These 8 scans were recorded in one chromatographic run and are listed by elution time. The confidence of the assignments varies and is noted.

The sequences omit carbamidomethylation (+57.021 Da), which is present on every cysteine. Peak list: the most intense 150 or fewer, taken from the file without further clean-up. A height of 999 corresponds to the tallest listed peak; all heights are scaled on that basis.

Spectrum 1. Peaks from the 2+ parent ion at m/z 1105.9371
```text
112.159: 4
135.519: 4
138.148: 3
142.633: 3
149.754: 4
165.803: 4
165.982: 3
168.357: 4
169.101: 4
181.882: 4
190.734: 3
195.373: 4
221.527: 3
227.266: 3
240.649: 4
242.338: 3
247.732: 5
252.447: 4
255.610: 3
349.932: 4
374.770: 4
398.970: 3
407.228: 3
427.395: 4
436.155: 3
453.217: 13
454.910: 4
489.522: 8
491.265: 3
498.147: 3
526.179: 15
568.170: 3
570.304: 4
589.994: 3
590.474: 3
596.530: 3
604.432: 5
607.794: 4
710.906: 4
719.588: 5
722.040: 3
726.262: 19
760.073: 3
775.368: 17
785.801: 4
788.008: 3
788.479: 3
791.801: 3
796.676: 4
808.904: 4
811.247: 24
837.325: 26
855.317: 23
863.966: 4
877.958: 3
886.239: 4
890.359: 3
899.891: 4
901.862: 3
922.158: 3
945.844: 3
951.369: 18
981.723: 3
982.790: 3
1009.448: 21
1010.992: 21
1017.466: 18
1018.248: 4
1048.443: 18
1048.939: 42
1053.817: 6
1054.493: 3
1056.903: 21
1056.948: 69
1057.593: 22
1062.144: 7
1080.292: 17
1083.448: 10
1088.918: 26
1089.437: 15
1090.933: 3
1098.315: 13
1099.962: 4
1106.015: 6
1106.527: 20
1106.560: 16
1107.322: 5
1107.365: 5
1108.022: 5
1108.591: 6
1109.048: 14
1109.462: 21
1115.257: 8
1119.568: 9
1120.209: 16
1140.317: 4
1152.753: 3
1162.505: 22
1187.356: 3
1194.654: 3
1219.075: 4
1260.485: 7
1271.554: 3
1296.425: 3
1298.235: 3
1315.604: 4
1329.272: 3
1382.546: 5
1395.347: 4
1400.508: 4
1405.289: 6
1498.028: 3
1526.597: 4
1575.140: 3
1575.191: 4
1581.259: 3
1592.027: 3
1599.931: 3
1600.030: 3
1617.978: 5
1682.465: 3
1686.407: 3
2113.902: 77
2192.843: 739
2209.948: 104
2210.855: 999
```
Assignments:
- b8, 951.369
- b10, 1260.485
- b10-H3PO4, 1162.505
- p-H3PO4++, 1056.948
- p, 2210.855
Peptide call: QEDTENHPKT(+79.97)PES(+79.97)APENK
Confidence: 35%
Alternative assignments: QEDT(+79.97)ENHPKTPES(+79.97)APENK, 25%
The site of the modification is ambiguous.

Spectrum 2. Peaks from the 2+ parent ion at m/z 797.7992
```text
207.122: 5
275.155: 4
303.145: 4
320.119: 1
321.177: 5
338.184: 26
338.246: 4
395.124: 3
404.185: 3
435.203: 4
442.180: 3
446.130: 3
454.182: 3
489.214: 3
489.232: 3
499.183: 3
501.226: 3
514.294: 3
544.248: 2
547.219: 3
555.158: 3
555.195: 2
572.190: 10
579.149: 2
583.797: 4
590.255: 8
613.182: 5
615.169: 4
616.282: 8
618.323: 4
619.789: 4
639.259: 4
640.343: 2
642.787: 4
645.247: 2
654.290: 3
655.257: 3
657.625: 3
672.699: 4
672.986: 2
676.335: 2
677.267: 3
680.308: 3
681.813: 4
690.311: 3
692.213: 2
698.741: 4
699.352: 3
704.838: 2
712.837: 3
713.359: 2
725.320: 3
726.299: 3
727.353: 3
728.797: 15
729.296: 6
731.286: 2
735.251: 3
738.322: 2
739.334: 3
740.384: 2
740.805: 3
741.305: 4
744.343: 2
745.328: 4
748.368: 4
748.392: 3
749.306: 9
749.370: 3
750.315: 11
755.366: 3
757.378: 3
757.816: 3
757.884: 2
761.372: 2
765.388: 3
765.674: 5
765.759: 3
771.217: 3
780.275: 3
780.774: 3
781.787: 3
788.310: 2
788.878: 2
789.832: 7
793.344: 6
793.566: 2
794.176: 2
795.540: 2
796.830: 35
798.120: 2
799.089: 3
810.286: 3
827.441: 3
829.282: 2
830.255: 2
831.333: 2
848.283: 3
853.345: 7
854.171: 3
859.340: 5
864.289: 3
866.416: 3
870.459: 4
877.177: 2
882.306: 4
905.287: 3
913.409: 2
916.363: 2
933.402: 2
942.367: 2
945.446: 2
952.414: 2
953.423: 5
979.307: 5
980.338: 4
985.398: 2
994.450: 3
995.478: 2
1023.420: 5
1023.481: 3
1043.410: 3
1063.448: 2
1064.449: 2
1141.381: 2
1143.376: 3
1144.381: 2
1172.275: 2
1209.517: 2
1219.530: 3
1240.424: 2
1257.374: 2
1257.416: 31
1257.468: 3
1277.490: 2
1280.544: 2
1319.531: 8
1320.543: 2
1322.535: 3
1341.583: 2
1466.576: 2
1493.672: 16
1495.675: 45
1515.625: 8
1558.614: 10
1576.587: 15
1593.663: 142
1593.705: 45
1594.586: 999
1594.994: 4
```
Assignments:
- y2, 338.184
- b9, 1257.416
- y3-H2O, 435.203
- p, 1594.586
Peptide call: GYDRYEDY(+79.97)DYR
Confidence: 30%
Alternative assignments: GYDRY(+79.97)EDYDYR, 15%; GY(+79.97)DRYEDYDYR, 10%
The site of the modification is ambiguous.

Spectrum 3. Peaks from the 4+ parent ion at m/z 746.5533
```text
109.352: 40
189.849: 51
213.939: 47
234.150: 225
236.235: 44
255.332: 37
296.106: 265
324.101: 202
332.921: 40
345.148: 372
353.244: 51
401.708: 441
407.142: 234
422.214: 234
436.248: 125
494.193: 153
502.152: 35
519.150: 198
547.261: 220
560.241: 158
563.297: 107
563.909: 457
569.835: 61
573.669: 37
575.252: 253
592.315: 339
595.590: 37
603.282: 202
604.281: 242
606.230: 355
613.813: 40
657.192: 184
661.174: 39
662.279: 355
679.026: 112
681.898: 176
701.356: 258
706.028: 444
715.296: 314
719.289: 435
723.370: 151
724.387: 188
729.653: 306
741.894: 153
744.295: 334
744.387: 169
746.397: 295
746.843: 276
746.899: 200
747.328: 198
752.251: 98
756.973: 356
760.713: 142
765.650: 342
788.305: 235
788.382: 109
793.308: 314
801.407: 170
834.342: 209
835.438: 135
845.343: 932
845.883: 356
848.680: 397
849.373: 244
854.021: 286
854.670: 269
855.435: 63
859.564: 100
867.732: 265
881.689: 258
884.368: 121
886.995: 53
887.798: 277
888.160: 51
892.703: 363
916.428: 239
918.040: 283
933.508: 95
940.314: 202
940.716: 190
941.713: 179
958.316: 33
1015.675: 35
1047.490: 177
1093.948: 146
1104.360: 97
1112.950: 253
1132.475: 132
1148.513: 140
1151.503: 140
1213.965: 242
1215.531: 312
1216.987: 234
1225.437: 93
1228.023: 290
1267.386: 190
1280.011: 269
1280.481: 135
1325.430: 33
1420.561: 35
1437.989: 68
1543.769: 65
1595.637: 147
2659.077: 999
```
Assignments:
- y5, 563.297
- y7, 801.407
- y8, 916.428
- y9, 1047.490
- y10, 1148.513
- y11++, 603.282
- y15++, 845.343
- y15+++, 563.909
- y24++, 1280.011
- y26+++, 940.716
- b2, 324.101
- y14-NH3++, 788.305
- y21-NH3++, 1112.950
- b3-H2O, 407.142
- a2, 296.106
Peptide call: YCTETSGVHGDSPY(+79.97)GSGTMDTHSLESK
Confidence: 90%

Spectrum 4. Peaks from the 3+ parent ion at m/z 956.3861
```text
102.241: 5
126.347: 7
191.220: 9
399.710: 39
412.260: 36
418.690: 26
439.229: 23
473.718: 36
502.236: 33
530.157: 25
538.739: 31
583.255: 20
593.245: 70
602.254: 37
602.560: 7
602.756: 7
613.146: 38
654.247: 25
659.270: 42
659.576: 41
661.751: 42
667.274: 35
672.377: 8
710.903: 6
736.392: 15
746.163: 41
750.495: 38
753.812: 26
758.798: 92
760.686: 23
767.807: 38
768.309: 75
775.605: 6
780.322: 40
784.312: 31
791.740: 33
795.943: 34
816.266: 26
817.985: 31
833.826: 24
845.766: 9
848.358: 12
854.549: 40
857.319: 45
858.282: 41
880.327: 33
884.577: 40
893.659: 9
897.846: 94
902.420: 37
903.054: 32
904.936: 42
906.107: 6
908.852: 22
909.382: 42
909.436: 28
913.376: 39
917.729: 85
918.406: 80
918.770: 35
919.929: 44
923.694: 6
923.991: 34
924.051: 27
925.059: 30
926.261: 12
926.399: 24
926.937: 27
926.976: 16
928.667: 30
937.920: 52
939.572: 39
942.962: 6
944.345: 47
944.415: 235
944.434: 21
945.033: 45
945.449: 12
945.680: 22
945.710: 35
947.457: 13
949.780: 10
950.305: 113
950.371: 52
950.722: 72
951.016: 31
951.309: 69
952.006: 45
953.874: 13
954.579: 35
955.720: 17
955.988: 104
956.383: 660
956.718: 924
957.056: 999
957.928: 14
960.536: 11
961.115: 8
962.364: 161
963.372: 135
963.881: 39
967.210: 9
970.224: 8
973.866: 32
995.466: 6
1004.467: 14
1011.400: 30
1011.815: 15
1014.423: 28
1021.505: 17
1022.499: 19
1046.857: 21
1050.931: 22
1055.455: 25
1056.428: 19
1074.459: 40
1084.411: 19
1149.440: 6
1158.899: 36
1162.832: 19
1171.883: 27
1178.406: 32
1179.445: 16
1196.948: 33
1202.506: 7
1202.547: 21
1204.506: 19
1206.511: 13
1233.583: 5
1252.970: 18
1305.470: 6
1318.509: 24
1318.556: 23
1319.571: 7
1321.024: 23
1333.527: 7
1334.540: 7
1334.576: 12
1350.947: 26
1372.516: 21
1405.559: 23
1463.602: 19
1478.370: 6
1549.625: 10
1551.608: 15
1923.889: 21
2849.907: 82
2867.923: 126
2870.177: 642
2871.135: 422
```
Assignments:
- y7, 944.415
- y9, 1202.506
- y10, 1333.527
- y10++, 667.274
- y12, 1549.625
- y15++, 973.866
- b9, 1022.499
- b10++, 602.254
- b11, 1318.509
- b12, 1405.559
- b13++, 767.807
- b15++, 897.846
- b16++, 962.364
- b20++, 1252.970
- y7-H2O, 926.399
- y8-H2O, 1055.455
- y8-NH3, 1056.428
- b9-H2O, 1004.467
- b10-H2O++, 593.245
- b13-H2O++, 758.798
- b16-H3PO4++, 913.376
- p-H2O+++, 950.371
- p-NH3+++, 950.722
- p+++, 956.383
- b10++ isotope, 602.756
- p+++ isotope, 956.718
- p+++ 2nd isotope, 957.056
- y10 isotope, 1334.540
Peptide call: LPQQDHTTTT(+79.97)DSEMEEPY(+79.97)LQESK
Confidence: 45%
Alternative assignments: LPQQDHTTT(+79.97)TDSEMEEPY(+79.97)LQESK, 10%; LPQQDHTT(+79.97)TTDSEMEEPY(+79.97)LQESK, 10%; LPQQDHT(+79.97)TTTDSEMEEPY(+79.97)LQESK, 10%
The site of the modification is ambiguous.

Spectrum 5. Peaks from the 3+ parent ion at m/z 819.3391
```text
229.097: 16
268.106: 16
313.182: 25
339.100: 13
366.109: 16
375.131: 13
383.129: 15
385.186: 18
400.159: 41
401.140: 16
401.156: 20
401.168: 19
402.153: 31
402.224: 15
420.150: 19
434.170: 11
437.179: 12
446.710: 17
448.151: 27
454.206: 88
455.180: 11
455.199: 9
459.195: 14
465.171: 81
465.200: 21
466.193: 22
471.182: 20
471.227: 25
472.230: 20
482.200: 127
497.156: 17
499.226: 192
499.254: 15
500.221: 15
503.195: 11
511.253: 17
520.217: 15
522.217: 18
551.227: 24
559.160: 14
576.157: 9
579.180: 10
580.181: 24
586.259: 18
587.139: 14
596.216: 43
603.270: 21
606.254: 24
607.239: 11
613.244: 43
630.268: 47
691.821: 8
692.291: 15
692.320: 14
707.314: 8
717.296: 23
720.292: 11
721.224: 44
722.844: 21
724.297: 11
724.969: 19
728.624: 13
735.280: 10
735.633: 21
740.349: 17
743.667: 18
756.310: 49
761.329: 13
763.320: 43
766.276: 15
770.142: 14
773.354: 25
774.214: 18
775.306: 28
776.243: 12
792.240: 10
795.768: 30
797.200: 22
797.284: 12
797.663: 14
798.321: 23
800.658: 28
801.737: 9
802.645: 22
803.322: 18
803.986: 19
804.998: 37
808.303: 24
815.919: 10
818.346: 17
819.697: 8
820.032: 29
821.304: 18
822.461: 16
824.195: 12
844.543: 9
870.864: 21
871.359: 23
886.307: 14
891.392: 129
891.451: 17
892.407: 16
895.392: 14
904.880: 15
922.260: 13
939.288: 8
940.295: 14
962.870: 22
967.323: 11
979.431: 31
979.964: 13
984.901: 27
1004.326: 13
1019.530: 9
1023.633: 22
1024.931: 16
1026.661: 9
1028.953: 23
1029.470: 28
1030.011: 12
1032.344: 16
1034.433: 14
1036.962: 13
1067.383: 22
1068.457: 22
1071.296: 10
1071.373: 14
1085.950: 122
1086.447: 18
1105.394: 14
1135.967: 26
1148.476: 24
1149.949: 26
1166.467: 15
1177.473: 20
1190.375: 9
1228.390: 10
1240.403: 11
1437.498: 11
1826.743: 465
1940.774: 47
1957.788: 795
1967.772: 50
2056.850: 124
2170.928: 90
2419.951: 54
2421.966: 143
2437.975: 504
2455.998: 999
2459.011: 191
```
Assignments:
- y7, 707.314
- y9, 891.392
- y16, 1826.743
- y17, 1957.788
- y18, 2056.850
- y19++, 1085.950
- b4, 400.159
- b5, 499.226
- b6, 630.268
- b7, 717.296
- b12, 1437.498
- y16-H2O++, 904.880
- y17-NH3, 1940.774
- b3-H2O, 268.106
- b4-NH3, 383.129
- b5-NH3, 482.200
- b6-NH3, 613.244
- b11-NH3, 1177.473
- p, 2455.998
- AMGD internal, 375.131
- y19++ isotope, 1086.447
Peptide call: GNNNVMSNYEAY(+79.97)KPSTGAMGDR
Confidence: 50%
Alternative assignments: GNNNVMSNY(+79.97)EAYKPSTGAMGDR, 40%
The site of the modification is ambiguous.

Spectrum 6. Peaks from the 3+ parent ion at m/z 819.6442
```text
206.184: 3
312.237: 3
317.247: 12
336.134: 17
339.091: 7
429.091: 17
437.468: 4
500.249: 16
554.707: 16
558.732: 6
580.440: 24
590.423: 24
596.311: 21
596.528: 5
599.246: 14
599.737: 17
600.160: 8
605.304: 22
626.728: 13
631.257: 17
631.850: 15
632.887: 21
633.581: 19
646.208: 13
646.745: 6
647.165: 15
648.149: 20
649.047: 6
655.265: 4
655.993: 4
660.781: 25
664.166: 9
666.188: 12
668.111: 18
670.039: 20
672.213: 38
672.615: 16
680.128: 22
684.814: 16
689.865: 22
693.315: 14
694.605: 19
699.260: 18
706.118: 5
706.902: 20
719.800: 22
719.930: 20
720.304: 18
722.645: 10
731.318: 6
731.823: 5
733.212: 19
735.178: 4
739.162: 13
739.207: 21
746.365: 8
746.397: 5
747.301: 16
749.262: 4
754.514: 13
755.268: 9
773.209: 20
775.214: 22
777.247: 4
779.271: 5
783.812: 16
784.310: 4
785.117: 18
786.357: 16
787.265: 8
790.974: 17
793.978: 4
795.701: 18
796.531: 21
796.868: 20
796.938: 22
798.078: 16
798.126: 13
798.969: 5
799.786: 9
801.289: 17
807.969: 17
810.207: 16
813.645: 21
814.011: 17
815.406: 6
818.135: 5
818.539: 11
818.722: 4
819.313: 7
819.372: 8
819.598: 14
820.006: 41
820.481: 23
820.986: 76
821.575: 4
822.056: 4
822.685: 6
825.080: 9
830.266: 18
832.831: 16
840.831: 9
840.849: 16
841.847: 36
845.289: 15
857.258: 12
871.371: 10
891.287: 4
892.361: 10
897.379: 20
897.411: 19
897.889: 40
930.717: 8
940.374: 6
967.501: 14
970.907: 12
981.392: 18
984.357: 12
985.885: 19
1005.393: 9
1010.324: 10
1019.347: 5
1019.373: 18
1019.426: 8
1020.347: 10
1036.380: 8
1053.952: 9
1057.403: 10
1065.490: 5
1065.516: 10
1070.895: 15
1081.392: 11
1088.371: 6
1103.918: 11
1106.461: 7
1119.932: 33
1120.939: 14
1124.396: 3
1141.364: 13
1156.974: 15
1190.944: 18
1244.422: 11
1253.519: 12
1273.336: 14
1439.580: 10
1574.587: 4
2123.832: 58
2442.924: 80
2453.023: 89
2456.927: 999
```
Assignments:
- y15++, 719.800
- y16++, 783.812
- y17++, 840.849
- y18++, 897.379
- y20, 2123.832
- y21++, 1119.932
- b5, 664.166
- b6, 777.247
- b7, 891.287
- b8, 1019.373
- b17++, 984.357
- b9-H2O, 1088.371
- a6, 749.262
- p-H2O+++, 813.645
- p, 2456.927
- y15++ isotope, 720.304
- y16++ isotope, 784.310
Peptide call: SMDSY(+79.97)LNQSYGMDNHSGGGGGSR
Confidence: 80%
Alternative assignments: SMDS(+79.97)YLNQSYGMDNHSGGGGGSR, 5%
The site of the modification is ambiguous.

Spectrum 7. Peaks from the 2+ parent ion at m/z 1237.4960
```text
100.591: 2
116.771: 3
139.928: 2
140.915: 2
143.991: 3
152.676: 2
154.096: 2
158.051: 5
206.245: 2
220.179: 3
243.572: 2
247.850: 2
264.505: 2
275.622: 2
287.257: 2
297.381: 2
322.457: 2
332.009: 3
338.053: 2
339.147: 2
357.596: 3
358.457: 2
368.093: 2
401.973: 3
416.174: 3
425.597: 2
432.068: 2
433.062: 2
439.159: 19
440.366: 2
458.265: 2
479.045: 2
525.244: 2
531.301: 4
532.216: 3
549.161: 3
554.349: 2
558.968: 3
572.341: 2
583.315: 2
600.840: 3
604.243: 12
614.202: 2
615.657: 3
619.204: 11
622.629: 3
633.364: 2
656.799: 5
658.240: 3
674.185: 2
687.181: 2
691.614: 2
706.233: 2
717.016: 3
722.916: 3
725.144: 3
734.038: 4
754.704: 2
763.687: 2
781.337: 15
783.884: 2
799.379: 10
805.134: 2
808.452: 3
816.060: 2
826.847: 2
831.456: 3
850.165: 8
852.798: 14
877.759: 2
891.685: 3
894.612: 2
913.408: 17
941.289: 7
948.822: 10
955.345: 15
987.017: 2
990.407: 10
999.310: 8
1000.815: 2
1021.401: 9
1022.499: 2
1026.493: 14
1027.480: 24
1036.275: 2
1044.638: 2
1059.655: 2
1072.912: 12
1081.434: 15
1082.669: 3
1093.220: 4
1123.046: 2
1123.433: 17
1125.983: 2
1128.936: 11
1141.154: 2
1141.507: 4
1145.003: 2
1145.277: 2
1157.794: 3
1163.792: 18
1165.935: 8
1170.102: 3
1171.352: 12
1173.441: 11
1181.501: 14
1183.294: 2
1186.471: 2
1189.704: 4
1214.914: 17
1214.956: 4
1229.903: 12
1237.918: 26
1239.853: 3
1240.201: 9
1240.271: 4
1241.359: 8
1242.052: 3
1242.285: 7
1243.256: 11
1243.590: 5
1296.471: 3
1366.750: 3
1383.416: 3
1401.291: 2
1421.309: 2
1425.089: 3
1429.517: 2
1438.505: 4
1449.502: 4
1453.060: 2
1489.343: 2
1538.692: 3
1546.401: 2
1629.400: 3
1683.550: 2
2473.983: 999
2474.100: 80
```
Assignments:
- y4, 604.243
- y9, 1021.401
- y19++, 1123.433
- b8, 913.408
- b9, 1026.493
- p, 2473.983
Peptide call: IDFVAHDDIPY(+79.97)SSAGSDDVY(+79.97)K
Confidence: 15%
Alternative assignments: IDFVAHDDIPYSS(+79.97)AGSDDVY(+79.97)K, 10%; IDFVAHDDIPYS(+79.97)SAGSDDVY(+79.97)K, 10%; IDFVAHDDIPYSSAGS(+79.97)DDVY(+79.97)K, 10%
The site of the modification is ambiguous.

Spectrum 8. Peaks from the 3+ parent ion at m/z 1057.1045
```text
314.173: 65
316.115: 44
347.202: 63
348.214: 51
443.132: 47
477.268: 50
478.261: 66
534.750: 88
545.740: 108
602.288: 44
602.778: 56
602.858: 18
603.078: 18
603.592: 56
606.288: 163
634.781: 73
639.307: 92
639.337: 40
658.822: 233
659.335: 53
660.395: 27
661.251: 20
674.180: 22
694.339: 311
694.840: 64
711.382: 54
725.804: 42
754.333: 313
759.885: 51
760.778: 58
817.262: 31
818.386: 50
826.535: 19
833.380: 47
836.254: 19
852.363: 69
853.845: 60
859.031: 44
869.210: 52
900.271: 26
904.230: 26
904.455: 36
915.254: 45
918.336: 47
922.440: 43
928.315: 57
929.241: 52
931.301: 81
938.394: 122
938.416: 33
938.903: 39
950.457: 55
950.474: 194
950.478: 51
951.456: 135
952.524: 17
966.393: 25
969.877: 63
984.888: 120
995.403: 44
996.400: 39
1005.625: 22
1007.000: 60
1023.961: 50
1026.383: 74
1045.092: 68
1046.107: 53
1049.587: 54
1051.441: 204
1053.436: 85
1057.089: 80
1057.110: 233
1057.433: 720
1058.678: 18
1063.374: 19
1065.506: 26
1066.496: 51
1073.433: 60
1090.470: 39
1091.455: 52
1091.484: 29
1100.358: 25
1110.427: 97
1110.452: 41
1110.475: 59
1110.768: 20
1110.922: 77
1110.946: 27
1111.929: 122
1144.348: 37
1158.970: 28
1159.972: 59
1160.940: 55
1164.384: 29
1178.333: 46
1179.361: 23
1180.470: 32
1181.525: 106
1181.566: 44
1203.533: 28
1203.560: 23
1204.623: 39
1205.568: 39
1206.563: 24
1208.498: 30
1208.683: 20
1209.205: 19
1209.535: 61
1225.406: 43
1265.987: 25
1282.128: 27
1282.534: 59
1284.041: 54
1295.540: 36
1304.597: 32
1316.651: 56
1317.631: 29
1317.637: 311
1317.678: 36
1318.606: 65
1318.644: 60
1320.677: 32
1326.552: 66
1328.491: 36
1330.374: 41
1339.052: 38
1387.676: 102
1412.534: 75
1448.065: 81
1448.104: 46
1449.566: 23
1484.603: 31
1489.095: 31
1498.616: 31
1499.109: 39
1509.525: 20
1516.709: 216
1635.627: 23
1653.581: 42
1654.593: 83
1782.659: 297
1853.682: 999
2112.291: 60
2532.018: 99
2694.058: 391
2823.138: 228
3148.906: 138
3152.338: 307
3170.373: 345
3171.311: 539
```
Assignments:
- y3, 347.202
- y5, 639.307
- y6, 754.333
- y8, 950.457
- y11, 1295.540
- y13, 1653.581
- y14, 1782.659
- y15, 1853.682
- y21++, 1282.534
- b5, 606.288
- b9, 1090.470
- b9++, 545.740
- b10, 1203.560
- b10++, 602.288
- b11, 1316.651
- b11++, 658.822
- b12, 1387.676
- b12++, 694.339
- b13, 1516.709
- b16++, 995.403
- b18++, 1110.427
- b19++, 1158.970
- b20++, 1208.498
- b21++, 1265.987
- b22, 2694.058
- b23, 2823.138
- y12-H2O++, 760.778
- y15-H2O++, 918.336
- y19-NH3++, 1160.940
- b25-H2O++, 1489.095
- p-NH3+++, 1051.441
- p+++, 1057.110
- IAE internal, 314.173
- AED internal, 316.115
- b12++ isotope, 694.840
- y13 isotope, 1654.593
Peptide call: HLEPEPEEEIIAEDY(+79.97)DDDPVDYEATR
Confidence: 99%

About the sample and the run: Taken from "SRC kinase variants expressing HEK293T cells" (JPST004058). The sample was sourced from Homo sapiens. Recorded for this sample: strain: HEK293T; material: cell lysate; extract: TiO2 phosphopeptide enrichment. Proteins were subjected to digestion with trypsin.